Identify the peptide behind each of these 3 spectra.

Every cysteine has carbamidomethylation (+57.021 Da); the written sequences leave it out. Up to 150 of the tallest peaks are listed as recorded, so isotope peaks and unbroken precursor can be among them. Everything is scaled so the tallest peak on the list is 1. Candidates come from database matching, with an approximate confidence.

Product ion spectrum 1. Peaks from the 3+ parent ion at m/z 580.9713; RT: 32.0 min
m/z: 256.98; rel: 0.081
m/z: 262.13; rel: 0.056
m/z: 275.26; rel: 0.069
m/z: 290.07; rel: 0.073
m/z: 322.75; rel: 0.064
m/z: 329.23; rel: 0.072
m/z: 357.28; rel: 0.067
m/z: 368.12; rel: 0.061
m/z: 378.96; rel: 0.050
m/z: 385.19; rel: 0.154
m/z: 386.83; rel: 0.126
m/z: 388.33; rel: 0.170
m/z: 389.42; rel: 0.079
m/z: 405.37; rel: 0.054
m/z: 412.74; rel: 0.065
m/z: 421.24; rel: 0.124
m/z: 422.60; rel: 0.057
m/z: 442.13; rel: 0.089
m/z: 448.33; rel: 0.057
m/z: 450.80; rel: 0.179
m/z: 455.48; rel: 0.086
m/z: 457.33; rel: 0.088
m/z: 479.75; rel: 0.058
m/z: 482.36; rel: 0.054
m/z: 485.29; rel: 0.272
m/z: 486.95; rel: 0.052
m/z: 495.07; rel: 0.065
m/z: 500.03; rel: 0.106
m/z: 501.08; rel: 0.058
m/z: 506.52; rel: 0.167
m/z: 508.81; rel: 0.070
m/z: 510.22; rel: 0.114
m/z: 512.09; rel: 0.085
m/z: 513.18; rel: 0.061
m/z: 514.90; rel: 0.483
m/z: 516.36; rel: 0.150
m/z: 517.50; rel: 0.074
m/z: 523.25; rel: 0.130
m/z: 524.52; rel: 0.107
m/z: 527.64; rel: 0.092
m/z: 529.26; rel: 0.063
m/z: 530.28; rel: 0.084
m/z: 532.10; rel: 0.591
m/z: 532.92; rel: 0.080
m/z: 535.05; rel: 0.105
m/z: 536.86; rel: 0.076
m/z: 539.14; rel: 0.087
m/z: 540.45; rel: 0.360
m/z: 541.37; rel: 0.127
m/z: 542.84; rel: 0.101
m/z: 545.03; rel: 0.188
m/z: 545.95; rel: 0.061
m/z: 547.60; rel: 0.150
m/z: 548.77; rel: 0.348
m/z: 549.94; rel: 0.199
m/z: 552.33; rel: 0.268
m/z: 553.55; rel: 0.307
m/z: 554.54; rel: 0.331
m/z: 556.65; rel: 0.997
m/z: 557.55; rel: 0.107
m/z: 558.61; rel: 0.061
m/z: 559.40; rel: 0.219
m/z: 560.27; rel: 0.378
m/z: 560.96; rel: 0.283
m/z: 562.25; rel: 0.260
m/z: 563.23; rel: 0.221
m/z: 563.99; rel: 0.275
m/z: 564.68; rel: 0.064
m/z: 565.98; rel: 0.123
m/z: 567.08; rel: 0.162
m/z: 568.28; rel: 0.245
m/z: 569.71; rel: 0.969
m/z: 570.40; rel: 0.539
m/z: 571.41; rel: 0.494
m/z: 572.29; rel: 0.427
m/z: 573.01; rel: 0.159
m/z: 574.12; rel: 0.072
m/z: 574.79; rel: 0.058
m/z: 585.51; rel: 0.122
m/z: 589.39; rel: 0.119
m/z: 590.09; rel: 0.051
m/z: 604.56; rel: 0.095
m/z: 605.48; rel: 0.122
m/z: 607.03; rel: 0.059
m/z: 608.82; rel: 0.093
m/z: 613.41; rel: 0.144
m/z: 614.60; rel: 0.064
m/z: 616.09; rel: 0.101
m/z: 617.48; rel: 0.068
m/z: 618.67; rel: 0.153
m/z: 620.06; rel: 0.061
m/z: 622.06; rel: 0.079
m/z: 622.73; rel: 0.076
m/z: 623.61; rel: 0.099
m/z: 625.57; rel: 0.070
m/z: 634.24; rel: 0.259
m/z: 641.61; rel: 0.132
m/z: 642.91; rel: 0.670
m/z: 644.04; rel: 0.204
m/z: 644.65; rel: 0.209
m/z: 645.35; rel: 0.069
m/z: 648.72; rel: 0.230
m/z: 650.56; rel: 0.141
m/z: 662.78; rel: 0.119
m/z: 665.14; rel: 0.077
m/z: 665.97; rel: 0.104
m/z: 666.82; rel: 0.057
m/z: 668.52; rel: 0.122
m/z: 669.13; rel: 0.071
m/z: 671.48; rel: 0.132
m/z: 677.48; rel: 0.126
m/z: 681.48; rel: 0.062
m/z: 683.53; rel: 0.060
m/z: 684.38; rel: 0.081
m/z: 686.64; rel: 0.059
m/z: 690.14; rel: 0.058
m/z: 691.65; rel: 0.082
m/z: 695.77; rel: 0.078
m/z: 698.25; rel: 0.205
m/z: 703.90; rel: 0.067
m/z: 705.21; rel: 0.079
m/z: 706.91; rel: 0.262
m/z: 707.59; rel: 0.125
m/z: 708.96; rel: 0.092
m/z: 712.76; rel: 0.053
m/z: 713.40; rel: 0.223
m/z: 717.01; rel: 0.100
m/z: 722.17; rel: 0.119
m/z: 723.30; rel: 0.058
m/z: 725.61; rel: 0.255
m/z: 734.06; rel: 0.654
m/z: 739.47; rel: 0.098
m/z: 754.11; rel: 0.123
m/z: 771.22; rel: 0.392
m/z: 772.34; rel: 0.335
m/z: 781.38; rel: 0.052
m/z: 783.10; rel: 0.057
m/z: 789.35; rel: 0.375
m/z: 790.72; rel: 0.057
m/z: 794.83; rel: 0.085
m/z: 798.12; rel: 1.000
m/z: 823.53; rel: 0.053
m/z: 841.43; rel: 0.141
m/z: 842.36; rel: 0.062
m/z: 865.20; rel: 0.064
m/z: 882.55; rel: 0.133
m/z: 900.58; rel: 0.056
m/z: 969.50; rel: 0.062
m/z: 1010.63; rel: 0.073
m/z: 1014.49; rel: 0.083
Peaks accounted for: y2 at 275.26, y3 at 388.33, y4 at 516.36, y7 at 900.58, y7++ at 450.80, y8++ at 514.90, y10++ at 642.91, y11++ at 706.91, y12++ at 771.22, b3 at 329.23, b4 at 457.33, b6 at 713.40, b7 at 841.43, b7++ at 421.24, b8 at 969.50, b8++ at 485.29, b10++ at 613.41, b11++ at 677.48, b12++ at 734.06, b13++ at 798.12, b9-H2O++ at 540.45, b7 13C at 842.36
Putative peptide: SLQQQQQQQQQLQK
How sure: almost certain
Competing matches: n/a
Precursor error: +0.4 ppm; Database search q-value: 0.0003; Observed mass: 1739.892 Da

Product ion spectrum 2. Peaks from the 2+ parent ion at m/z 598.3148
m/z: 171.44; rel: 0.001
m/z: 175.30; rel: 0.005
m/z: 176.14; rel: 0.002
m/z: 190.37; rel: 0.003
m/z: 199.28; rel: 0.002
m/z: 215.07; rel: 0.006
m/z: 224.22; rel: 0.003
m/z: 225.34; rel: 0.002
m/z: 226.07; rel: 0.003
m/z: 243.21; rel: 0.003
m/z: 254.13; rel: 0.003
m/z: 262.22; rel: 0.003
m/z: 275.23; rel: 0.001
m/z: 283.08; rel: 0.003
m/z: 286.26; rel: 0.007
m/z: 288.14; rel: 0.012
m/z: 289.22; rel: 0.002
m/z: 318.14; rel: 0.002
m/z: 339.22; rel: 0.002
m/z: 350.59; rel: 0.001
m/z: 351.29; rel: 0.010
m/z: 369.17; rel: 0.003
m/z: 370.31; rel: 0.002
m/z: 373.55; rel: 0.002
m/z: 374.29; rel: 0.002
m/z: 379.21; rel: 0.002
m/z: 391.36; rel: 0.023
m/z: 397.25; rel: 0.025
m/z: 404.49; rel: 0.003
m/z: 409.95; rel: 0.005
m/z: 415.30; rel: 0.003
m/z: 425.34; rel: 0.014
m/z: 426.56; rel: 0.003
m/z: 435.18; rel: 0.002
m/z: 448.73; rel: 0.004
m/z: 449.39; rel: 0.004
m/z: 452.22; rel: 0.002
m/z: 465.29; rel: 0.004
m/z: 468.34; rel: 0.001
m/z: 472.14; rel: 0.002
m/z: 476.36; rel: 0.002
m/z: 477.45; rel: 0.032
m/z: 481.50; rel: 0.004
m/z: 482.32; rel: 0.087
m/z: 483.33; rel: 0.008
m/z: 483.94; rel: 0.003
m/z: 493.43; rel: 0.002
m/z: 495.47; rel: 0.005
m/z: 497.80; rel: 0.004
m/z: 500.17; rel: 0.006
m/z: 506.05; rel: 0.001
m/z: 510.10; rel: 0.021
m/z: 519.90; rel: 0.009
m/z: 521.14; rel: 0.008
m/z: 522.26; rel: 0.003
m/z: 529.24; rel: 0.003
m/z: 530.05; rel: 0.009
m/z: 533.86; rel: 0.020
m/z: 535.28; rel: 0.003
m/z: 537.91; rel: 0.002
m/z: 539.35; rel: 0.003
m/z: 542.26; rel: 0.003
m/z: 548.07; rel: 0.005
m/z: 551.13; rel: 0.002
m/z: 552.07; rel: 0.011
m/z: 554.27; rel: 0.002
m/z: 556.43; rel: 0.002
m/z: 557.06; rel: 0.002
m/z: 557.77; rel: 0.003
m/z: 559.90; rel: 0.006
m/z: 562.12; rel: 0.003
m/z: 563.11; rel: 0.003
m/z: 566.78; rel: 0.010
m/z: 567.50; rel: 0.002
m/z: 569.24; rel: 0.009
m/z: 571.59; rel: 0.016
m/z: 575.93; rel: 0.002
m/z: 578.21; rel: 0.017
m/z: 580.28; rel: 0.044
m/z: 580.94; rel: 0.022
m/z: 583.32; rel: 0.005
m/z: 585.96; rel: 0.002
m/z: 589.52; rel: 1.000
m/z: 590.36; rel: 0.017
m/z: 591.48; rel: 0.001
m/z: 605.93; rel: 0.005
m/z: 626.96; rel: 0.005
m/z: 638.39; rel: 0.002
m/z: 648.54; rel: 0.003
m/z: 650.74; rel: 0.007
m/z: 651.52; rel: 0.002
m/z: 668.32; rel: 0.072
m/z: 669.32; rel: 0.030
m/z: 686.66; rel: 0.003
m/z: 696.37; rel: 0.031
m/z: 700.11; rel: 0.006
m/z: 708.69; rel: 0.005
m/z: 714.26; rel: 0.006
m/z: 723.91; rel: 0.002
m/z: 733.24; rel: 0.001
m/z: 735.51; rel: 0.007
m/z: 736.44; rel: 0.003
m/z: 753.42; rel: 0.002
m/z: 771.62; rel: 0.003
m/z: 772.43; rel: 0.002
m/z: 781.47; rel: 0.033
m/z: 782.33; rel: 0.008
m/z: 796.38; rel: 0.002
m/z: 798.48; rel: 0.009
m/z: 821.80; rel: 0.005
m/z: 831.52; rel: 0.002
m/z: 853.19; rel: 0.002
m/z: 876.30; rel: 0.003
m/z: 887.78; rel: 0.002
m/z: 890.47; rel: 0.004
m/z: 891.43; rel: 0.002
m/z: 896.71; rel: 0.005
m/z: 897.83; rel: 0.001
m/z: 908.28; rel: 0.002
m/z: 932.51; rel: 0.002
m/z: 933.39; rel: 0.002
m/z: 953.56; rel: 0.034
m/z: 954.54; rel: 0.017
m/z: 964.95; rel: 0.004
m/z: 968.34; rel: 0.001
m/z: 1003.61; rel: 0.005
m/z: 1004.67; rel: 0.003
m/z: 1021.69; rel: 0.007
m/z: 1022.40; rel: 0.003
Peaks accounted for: y4 at 482.32, y5 at 668.32, y6 at 781.47, y6++ at 391.36, y8 at 953.56, y8++ at 477.45, y9++ at 533.86, b4-H2O at 397.25, b6-H2O at 696.37, p-H2O++ at 589.52, y4 13C at 483.33, y5 13C at 669.32, y6 13C at 782.33, y8 13C at 954.54
Putative peptide: EIGDLWGHLR
How sure: almost certain
Competing matches: n/a
Precursor error: +0.4 ppm; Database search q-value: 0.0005; Observed mass: 1194.615 Da

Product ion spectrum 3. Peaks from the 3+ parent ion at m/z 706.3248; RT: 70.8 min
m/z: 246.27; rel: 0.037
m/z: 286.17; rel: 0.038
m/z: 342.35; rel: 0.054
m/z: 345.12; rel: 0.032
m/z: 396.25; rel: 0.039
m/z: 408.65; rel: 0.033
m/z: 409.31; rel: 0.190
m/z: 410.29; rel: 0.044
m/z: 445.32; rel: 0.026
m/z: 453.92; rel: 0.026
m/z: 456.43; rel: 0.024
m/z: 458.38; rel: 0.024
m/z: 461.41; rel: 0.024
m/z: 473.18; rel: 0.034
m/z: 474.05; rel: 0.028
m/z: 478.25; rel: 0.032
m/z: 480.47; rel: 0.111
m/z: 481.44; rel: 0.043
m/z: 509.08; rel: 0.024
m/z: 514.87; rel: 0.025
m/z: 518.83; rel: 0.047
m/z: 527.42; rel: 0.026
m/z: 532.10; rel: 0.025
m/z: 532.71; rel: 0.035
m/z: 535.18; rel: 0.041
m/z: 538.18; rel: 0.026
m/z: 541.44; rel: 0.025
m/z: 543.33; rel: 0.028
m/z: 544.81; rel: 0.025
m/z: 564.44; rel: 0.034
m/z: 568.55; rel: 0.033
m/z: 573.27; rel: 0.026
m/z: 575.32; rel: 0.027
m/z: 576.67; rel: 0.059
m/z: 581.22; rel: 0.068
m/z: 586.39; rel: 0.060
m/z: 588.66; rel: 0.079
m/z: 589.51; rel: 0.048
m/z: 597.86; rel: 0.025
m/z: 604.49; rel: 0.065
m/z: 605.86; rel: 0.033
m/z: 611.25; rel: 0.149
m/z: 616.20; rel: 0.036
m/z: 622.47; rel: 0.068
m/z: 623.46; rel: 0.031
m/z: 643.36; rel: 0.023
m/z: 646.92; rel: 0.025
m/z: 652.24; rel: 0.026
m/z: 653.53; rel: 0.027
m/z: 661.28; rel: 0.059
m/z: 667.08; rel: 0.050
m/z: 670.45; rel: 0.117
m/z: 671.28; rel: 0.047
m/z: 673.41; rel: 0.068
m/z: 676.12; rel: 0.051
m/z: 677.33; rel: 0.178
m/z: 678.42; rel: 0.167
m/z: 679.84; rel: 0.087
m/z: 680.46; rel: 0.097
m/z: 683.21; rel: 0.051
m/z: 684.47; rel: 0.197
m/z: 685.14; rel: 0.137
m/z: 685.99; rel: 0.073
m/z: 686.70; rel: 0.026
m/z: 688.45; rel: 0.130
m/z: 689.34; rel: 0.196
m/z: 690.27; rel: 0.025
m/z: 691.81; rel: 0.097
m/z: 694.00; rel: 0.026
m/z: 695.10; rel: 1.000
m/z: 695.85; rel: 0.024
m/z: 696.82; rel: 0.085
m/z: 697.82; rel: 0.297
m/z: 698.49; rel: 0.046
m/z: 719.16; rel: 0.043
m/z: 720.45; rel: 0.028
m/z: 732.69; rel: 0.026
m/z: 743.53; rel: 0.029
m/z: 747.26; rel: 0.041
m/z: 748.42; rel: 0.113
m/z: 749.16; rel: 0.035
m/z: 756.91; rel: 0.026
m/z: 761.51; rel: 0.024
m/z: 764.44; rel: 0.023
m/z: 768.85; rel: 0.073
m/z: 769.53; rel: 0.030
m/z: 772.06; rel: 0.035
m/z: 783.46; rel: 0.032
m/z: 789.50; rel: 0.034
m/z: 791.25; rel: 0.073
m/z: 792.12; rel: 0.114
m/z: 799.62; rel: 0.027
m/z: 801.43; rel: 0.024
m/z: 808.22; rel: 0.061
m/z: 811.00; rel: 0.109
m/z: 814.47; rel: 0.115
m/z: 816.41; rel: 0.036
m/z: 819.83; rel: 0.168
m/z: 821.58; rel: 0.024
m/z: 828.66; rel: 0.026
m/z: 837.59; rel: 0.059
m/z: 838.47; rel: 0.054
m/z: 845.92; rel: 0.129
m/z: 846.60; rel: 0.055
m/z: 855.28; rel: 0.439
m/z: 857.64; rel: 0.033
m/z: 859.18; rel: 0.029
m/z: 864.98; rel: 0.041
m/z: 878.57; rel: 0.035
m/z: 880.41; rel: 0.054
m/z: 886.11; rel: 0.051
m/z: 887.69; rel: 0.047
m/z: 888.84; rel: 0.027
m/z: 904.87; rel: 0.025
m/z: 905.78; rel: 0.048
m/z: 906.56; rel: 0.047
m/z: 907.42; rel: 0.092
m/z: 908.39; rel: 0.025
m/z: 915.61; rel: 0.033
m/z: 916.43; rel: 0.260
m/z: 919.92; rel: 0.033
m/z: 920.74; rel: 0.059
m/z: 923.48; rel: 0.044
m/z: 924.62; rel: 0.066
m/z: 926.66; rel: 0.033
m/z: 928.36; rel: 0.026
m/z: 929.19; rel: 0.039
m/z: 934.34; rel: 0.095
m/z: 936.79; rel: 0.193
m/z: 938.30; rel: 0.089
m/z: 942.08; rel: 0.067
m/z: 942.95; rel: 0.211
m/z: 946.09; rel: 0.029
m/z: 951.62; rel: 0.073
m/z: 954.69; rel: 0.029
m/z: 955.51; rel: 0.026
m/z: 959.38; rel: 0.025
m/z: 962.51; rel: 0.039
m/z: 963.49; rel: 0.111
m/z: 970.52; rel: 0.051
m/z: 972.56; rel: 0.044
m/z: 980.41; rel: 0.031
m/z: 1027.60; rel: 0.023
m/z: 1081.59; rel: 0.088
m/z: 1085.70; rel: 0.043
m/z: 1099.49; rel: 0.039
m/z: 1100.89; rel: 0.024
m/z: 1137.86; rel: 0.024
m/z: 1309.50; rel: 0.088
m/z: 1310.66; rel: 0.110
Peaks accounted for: y2 at 246.27, y3 at 409.31, y4 at 480.47, y6 at 695.10, y8 at 923.48, b3 at 345.12, b4 at 473.18, b8 at 980.41, b9 at 1081.59, b11 at 1309.50, b14++ at 819.83, b15++ at 855.28, b16++ at 936.79, y6-H2O at 677.33, y13-H2O++ at 748.42, b15-H2O++ at 845.92, y3 13C at 410.29, y4 13C at 481.44
Putative peptide: SQEQMDNFTLDINTAYAR
How sure: almost certain
Competing matches: n/a
Precursor error: -0.3 ppm; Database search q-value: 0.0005; Observed mass: 2115.953 Da

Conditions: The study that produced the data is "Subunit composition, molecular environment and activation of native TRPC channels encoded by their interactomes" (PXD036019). Species in the dataset: Mus musculus and Rattus norvegicus. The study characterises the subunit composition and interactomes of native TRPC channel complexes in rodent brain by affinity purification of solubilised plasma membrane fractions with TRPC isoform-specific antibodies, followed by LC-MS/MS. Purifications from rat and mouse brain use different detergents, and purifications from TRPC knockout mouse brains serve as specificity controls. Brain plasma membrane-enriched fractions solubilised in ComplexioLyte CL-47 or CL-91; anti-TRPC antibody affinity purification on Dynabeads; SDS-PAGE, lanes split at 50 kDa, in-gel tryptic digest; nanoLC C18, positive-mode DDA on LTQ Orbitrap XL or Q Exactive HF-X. The proteins underwent trypsin digestion. Fragment masses are of low resolution, good to about 0.5 m/z.